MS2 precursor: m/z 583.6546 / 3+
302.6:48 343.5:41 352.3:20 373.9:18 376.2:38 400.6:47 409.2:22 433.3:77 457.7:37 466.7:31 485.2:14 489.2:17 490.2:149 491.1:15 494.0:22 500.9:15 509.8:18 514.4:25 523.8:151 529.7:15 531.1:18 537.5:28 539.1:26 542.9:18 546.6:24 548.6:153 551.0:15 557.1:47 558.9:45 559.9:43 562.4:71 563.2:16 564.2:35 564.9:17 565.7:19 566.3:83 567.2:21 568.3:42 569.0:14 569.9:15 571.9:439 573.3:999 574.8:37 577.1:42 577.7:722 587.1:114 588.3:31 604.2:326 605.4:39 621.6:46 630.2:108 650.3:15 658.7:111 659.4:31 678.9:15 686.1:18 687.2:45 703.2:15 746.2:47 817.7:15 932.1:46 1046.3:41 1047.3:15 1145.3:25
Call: [+229.1629]-VC[+57.0215]VGTWNVNGGK[+229.1629]
Reliability: 0.99
Molecular formula: C71[13C]8H127N19[15N]2O21S; Calculated mass: 1747.9445 Da; Matched intensity: 65%; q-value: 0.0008; Source protein: Synaptojanin-1 (Synj1, Q8CHC4); Observed mass: 1747.942 Da
Marked peaks: y(4)++ (302.6) | y(1) (376.2) | y(6)++ (409.2) | y(2) (433.3) | b(6)-H2O++ (457.7) | b(6)++ (466.7) | y(3) (490.2) | y(3) isotope (491.1) | b(7)++ (523.8) | b(8)-H2O++ (564.2) | b(8)++ (573.3) | precursor-H2O+++ (577.7) | y(4)-NH3 (587.1) | y(4) (604.2) | y(4) isotope (605.4) | b(9)++ (630.2) | b(10)++ (658.7) | b(11)++ (687.2) | b(5) (746.2) | b(7) (1046.3) | b(7) isotope (1047.3) | b(8) (1145.3)

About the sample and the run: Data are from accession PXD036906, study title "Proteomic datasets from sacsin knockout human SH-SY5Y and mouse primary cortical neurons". The biological material was derived from Mus musculus. The protease used was trypsin. Method used for fragmentation: CID. Fragments were measured at unit resolution, so match them within 0.5 m/z.